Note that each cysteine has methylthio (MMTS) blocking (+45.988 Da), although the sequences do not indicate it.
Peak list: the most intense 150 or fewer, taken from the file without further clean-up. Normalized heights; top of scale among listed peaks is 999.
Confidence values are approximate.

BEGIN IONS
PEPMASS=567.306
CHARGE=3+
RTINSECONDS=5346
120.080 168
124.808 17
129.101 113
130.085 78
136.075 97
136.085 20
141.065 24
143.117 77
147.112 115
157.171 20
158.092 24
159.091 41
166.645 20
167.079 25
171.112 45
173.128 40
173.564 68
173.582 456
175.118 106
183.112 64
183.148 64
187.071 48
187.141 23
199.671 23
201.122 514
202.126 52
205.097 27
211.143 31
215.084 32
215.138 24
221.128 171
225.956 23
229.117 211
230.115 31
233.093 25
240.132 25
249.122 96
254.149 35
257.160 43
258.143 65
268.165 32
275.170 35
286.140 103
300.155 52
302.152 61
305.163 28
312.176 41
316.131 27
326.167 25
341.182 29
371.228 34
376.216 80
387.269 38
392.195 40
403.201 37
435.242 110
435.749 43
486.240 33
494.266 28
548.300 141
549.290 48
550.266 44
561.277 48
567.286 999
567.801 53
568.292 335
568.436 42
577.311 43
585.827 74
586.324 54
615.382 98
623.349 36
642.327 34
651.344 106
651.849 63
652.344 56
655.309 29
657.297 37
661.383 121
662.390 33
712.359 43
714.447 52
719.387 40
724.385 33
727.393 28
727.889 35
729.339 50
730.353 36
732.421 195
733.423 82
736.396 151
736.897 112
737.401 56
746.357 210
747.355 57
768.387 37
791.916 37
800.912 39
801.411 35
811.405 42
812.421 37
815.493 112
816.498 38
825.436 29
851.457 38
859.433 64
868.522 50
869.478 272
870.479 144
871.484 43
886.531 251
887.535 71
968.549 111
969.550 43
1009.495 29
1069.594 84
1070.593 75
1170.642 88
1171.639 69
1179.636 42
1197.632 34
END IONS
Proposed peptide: VEGLMTTVHAITATQK
Match confidence: 99%
Runners-up: none
Formula: C73H126N20O24S; Intensity explained: 45%; Bond coverage: 14 of 15; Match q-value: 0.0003; Observed mass: 1698.896 Da; Termini: one end was not made by the enzyme
Assigned peaks:
129.101	y1-H2O
130.085	y1-NH3
143.117	internal-GL-CO
147.112	y1
171.112	internal-GL
187.071	internal-EG
187.141	internal-IT-CO
201.122	a2
202.126	a2 13C
205.097	internal-MT-CO
215.084	internal-MT-H2O
215.138	internal-IT
229.117	b2
233.093	internal-MT
257.160	y2-H2O
258.143	a3
275.170	y2
286.140	b3
300.155	internal-EGL
302.152	internal-GLM
376.216	y3
403.201	internal-GLMT
435.242	y8++
548.300	y5
577.311	y11-NH3++
585.827	y11++
586.324	y11++ 13C
651.344	y12++
651.849	y12++ 13C
661.383	y6
662.390	y6 13C
727.393	y14-H2O++
727.889	y14-NH3++
732.421	y7
733.423	y7 13C
736.396	y14++
736.897	y14++ 13C
737.401	y14++ 13C2
768.387	b15-H2O++
791.916	y15-H2O++
800.912	y15++
801.411	y15++ 13C
869.478	y8
870.479	y8 13C
871.484	y8 13C2
968.549	y9
969.550	y9 13C
1069.594	y10
1070.593	y10 13C
1170.642	y11
1171.639	y11 13C

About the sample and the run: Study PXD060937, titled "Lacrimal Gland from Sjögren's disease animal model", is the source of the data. Organism of origin: Mus musculus. Sample details: material: lacrimal gland; strain: NOR/LtJ (NOD-derived); health: Sjögren's disease model (dry eye); time: 38 weeks of age; extract: urea lysate, S-Trap tryptic digest. Digestion of the proteins employed trypsin. Tandem mass spectra were obtained on Orbitrap Fusion ETD by means of HCD fragmentation.